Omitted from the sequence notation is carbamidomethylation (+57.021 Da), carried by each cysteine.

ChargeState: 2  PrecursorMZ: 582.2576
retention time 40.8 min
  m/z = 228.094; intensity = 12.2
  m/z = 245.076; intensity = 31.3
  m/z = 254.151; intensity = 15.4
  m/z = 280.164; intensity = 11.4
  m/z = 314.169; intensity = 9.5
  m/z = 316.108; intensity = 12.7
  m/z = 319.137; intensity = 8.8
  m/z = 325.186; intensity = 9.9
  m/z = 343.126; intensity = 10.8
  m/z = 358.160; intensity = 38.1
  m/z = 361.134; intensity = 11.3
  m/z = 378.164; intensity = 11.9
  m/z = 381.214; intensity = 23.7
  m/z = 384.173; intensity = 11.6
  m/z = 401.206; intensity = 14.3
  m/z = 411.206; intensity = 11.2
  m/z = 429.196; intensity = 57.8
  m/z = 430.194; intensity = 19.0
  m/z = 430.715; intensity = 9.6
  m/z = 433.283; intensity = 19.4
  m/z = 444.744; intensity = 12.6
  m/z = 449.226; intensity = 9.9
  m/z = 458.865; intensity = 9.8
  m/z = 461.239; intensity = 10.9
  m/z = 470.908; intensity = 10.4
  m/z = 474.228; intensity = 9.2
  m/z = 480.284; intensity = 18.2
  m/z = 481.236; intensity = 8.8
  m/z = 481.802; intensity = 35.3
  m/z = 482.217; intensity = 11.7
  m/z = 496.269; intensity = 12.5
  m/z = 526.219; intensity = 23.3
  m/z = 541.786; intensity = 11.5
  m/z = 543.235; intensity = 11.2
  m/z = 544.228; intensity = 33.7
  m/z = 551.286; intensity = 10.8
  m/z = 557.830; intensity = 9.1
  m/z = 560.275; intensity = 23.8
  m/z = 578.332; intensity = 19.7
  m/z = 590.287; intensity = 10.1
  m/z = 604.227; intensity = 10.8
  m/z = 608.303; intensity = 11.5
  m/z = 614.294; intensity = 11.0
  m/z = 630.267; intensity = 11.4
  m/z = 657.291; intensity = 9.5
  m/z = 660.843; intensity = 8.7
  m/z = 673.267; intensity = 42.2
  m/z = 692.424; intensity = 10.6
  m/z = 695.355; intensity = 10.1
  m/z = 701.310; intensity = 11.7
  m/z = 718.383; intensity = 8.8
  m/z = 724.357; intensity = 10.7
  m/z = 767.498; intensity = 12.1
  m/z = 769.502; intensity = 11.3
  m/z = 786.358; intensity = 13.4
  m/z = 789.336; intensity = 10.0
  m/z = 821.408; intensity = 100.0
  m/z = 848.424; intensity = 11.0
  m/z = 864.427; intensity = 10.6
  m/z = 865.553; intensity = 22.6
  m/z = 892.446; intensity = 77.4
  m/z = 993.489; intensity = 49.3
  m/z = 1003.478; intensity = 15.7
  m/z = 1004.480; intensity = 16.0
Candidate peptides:
1) DELADEIANSS | 99%
Elemental formula: C46H74N12O23
Calculated mass: 1162.4990 Da
Bond coverage: 6 of 10
Organism: Homo sapiens
Observed mass: 1162.501 Da
Interpreted peaks: 245.076 b2, 314.169 int ELA, 358.160 b3, 361.134 y4-NH3, 378.164 y4, 401.206 a4, 429.196 b4, 474.228 y5-NH3, 526.219 b5-H2O, 544.228 b5, 673.267 b6, 786.358 b7, 789.336 y8-NH3

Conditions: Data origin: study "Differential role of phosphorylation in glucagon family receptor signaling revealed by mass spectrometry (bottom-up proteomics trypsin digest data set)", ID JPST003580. Sample: Homo sapiens. Sample details: strain: FreeStyle 293-F; material: cells; treatment: vehicle (DMSO); time: 10 min. The protein sample was treated with trypsin for digestion.